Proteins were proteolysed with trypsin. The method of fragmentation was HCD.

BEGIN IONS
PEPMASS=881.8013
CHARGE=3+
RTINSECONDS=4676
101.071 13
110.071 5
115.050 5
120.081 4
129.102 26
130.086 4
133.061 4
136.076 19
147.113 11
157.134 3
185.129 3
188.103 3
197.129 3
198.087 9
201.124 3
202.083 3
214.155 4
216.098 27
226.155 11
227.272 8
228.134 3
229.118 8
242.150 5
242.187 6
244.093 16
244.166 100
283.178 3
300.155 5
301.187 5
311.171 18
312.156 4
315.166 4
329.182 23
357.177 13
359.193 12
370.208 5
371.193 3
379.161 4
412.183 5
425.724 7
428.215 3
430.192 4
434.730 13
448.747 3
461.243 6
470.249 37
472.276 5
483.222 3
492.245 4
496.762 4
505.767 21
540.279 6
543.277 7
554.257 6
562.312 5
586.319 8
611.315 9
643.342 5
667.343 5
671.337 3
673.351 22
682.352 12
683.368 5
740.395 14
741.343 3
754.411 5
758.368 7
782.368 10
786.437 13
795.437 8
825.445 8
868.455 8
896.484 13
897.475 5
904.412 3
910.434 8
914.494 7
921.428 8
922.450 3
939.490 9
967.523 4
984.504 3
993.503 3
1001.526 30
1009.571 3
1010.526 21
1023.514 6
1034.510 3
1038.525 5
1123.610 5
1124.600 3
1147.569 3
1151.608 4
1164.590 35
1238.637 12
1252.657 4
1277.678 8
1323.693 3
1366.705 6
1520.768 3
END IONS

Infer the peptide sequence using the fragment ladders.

With a charge of 3+, the precursor at m/z 881.8013 amounts to 2642.382 Da as a neutral molecule.

Reading from the C-terminal end, the y series starts at water plus a proton (19.018):
y1 147.113: +128.095 = K
y2 244.166: +97.053 = P
y3 359.193: +115.027 = D
y4 472.276: +113.083 = L/I
y5 586.319: +114.043 = N
y6 673.351: +87.032 = S
y7 786.437: +113.086 = L/I
y8 914.494: +128.057 = Q
y9 1001.526: +87.032 = S
y10 1164.590: +163.064 = Y
y11 1277.678: +113.088 = L/I
y13 1520.768: +243.090 = possibly D + Q, or E + N, or G + W (order not shown)
Last y ion to MH+: 1122.62 = an unassigned stretch

We read the b series from the N-terminus, starting from a proton (1.007):
b ion 115.050: +114.043 = perhaps N, or G + G
b ion 216.098: +101.048 = T
b ion 329.182: +113.084 = L/I
b ion 683.368: +354.186 = an unassigned stretch
b ion 740.395: +57.027 = G
b ion 868.455: +128.060 = Q
b ion 939.490: +71.035 = A
b ion 1010.526: +71.036 = A
b ion 1123.610: +113.084 = L/I
b ion 1238.637: +115.027 = D
b ion 1366.705: +128.068 = Q

These steps get as far as [gap 114.043]TL[gap 354.186]GQAALDQLYSQLSNLDPK, leaving the gaps open. Leu and Ile weigh the same, so both are written L.

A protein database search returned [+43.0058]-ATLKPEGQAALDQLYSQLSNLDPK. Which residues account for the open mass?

114.043: [+43.0058]-A, 114.043 by calculation
354.186: KPE, 354.190 by calculation
The whole peptide comes to 2642.355 Da, against 2642.382 measured.

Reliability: fairly high
Ion assignments:
imm Q 101.071
b1 115.050
y1-H2O 129.102
y1-NH3 130.086
imm Y 136.076
y1 147.113
int(AL-CO) 157.134
int(AL) 185.129
a2 188.103
b2-H2O 198.087
int(LS) 201.124
int(SN) 202.083
int(QL-CO) 214.155
b2 216.098
y2-H2O 226.155
int(NL) 228.134
int(LD) 229.118
int(QL) 242.150
int(LK) 242.187
int(DQ) 244.093
y2 244.166
int(ALD) 300.155
a3 301.187
b3-H2O 311.171
int(LSN) 315.166
b3 329.182
int(LDQ) 357.177
y3 359.193
int(AALD) 371.193
int(YSQ) 379.161
int(PEGQ) 412.183
b8-H2O++ 425.724
int(ALDQ) 428.215
int(SNLD) 430.192
b8++ 434.730
y8-H2O++ 448.747
b9-H2O++ 461.243
b9++ 470.249
y4 472.276
int(PEGQA) 483.222
int(QLYS) 492.245
b10-H2O++ 496.762
b10++ 505.767
int(PEGQAA) 554.257
b11++ 562.312
y5 586.319
b12-NH3++ 611.315
y6 673.351
b6 683.368
b7 740.395
y7 786.437
b8 868.455
y8-H2O 896.484
y8-NH3 897.475
y8 914.494
b9 939.490
y9-NH3 984.504
b10-NH3 993.503
y9 1001.526
b10 1010.526
b11 1123.610
y10-NH3 1147.569
y10 1164.590
b12 1238.637
y11 1277.678
b13 1366.705
y13 1520.768